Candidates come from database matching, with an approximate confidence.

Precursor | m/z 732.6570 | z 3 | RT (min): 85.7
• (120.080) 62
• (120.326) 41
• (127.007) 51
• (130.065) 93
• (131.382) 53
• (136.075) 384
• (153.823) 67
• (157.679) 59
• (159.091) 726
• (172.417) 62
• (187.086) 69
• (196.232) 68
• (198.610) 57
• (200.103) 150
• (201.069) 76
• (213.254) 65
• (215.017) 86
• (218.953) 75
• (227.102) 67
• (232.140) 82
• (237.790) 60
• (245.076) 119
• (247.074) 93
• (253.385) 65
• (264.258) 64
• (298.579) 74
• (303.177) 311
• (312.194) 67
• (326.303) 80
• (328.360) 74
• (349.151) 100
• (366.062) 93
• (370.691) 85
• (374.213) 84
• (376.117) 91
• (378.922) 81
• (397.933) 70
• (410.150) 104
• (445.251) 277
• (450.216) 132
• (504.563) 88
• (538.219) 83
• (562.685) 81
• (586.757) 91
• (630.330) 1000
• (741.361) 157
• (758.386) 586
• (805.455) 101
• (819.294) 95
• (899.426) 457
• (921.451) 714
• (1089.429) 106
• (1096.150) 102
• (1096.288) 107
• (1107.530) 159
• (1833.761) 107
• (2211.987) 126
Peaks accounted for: 232.140 (y2) | 303.177 (y3) | 374.213 (y4) | 445.251 (y5) | 630.330 (y7) | 758.386 (y8) | 921.451 (y9) | 1107.530 (y10) | 247.074 (b2) | 376.117 (b3) | 819.294 (b7) | 1089.429 (b10) | 741.361 (y8-NH3) | 200.103 (int AQ) | 245.076 (int DE) | 349.151 (int YQG) | 136.075 (imm Y) | 159.091 (imm W)
Ranked matches:
* MDEWDAAAQAWYQGQAAAGR [very high]
Modifications: none
Molecular formula: C95H134N28O31S
Calculated mass: 2194.9491 Da
Mass error: +0.1 ppm
Protein's organism: Candidatus Thiodictyon
Order not fixed by the main ion series: M1-D2, W4-A7, A8-A10, G14-Q15, G19-R20

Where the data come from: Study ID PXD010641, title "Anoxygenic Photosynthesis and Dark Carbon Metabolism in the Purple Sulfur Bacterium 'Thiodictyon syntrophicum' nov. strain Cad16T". Biological source: Candidatus Thiodictyon syntrophicum str. Cad16. Purple sulfur bacterium str. Cad16T cultures were incubated in dialysis bags in the Lake Cadagno chemocline for three months. Samples were taken during day (light) and night (dark) to compare the proteome by label-free quantitative proteomics. Sample conditions: strain: Cad16T; genome: GCA_002813775.1; material: cells from in situ dialysis bag culture; medium: autotrophic Pfennig's medium II; setting: Lake Cadagno chemocline, in situ. Enzyme used for proteolysis: trypsin. Fragmentation: HCD; instrument: Q Exactive.